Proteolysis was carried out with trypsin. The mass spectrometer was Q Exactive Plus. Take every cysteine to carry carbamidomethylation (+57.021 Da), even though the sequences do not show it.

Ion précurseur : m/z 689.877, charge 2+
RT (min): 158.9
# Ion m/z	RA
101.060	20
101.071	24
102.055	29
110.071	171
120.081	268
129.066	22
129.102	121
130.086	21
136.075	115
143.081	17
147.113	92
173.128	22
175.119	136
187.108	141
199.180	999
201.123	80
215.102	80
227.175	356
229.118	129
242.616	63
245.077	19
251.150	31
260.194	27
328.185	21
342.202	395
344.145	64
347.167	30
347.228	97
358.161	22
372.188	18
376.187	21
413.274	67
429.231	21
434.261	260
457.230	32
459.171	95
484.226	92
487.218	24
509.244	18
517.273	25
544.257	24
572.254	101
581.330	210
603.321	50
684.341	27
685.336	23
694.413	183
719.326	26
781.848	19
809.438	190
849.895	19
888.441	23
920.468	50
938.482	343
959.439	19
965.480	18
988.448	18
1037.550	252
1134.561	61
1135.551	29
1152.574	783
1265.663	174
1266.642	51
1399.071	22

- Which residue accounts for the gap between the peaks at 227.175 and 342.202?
  The separation is 115.027, consistent with aspartate (D) at residue mass 115.027.

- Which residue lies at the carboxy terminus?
  Lysine, symbol K.

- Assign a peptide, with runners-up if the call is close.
  ILDVEDLFSSLK (99%)

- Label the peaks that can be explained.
  102.055 [imm E], 120.081 [imm F], 129.102 [y1-18], 130.086 [y1-17], 147.113 [y1], 173.128 [internal SL-28], 187.108 [internal DV-28], 199.180 [a2], 201.123 [internal SL], 215.102 [internal DV], 227.175 [b2], 229.118 [internal LD], 245.077 [internal ED], 260.194 [y2], 328.185 [internal LDV], 342.202 [b3], 344.145 [internal DVE], 347.228 [y3], 358.161 [internal EDL], 376.187 [internal DLF], 434.261 [y4], 457.230 [internal LDVE], 459.171 [internal DVED], 581.330 [y5], 685.336 [b6], 694.413 [y6], 809.438 [y7], 920.468 [y8-18], 938.482 [y8], 1037.550 [y9], 1134.561 [y10-18], 1135.551 [y10-17], 1152.574 [y10], 1265.663 [y11]

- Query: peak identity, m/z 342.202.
  At m/z 342.202 the ion is b3, which denotes the first 3 residues (ILD), charge 1+.

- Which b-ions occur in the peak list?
  b2, b3 and b6.